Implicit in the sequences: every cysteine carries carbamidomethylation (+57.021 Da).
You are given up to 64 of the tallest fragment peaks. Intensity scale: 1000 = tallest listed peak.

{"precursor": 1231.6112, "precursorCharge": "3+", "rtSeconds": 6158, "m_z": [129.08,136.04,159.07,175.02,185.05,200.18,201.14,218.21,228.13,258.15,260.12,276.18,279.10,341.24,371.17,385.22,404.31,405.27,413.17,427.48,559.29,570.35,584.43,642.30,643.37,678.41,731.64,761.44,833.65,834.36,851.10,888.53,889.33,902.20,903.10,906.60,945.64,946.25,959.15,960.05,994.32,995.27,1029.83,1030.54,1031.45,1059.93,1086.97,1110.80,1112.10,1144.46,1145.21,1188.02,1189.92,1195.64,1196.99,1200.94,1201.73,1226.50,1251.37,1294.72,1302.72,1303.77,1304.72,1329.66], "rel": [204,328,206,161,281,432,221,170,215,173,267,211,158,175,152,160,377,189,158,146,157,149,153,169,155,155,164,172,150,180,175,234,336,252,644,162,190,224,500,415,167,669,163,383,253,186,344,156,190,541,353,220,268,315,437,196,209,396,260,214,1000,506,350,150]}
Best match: TWDDYSVERDTVQAHLAALDLVYNGVIEDTRK, probable
PTMs: none; Formula: C162H250N44O55; Monoisotopic mass: 3691.8118 Da; Precursor error: -0.0 ppm; Intensity explained: 23%; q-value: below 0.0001; Protein match: DNA protection during starvation protein (dps, A0R692); Residues: 91-122; Taxon: Mycolicibacterium smegmatis; Precursor neutral mass: 3691.812 Da; Residues the ladder does not order: T1-H15, V22-V26, I27-D29, T30-K32
Peak identities: 129.08 = y1-H2O | 136.04 = imm(Y) | 159.07 = imm(W) | 260.12 = a2 or y4(2+) | 404.31 = y3 | 761.44 = y6 | 889.33 = y16(2+) | 945.64 = y17(2+) | 959.15 = b16(2+) | 994.32 = b17(2+) | 1029.83 = b18(2+) | 1086.97 = b19(2+) | 1144.46 = b20(2+) | 1200.94 = b21(2+)

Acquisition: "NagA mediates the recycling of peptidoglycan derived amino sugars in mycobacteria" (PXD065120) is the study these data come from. The sample comes from Mycolicibacterium smegmatis. Conditions of this sample: material: whole cells; medium: Middlebrook 7H9; time: mid-exponential phase (OD600 0.8); genotype: nagA deletion mutant. Enzyme: trypsin. Data acquired on Orbitrap Fusion. MS2 resolution: low (0.5 m/z tolerance).